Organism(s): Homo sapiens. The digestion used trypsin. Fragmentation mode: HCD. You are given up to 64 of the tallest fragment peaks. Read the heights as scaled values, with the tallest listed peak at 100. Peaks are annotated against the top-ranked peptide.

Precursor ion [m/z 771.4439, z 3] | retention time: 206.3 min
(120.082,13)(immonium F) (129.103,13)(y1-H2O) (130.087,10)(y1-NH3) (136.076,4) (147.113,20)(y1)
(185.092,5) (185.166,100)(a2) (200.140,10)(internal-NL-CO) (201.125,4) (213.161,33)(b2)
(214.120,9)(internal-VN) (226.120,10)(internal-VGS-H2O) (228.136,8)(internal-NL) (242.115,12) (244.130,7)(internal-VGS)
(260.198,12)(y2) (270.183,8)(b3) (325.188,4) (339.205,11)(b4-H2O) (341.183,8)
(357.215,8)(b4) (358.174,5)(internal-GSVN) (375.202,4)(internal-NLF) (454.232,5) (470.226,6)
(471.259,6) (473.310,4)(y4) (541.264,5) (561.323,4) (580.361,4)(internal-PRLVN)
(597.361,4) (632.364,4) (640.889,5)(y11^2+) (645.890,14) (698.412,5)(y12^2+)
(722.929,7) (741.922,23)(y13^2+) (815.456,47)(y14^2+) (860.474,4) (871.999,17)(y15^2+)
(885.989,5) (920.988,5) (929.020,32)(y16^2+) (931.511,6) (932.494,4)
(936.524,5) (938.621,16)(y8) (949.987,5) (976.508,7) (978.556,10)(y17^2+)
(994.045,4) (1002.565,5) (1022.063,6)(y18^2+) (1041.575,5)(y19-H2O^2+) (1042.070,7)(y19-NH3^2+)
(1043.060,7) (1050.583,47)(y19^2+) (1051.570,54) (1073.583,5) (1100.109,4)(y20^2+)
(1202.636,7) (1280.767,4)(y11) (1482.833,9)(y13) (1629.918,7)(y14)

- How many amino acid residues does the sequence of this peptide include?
  21 residues in total.

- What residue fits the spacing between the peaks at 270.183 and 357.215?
  The peaks are 87.032 apart, matching serine (S) with residue mass 87.032.

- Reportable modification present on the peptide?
  No, there is none to report.

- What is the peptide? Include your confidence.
  LVGSVNLFSDENVPRLVNVLK (prob. 0.99)